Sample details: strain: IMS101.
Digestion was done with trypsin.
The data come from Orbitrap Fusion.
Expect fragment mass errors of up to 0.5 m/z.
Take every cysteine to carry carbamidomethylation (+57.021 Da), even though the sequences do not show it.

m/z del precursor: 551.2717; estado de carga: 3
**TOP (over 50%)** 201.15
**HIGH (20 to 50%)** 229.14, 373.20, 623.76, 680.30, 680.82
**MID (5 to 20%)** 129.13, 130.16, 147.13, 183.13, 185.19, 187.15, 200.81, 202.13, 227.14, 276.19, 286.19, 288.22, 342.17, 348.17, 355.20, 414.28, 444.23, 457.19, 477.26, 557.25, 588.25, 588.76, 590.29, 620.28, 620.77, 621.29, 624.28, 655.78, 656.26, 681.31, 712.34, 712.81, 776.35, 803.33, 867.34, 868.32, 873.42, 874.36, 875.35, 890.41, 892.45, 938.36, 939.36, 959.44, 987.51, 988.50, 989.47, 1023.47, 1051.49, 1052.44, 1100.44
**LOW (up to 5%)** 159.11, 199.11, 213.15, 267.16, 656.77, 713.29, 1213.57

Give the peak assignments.
y1 = 147.13, y2 = 276.19, y3 = 373.20, y3 2+ = 187.15, y4 = 444.23, y10 2+ = 620.28, y11 2+ = 656.26, y12 2+ = 712.81, b2 = 229.14, b3 = 342.17, y1-H2O = 129.13, y3-H2O = 355.20, y8-H2O = 959.44, a2 = 201.15, b12-NH3 2+ or b12-H2O 2+ = 680.30

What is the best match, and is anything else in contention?
DILAFDREM[Oxidation]TAPEK
Estimated confidence: very strong, 99%
Also possible: none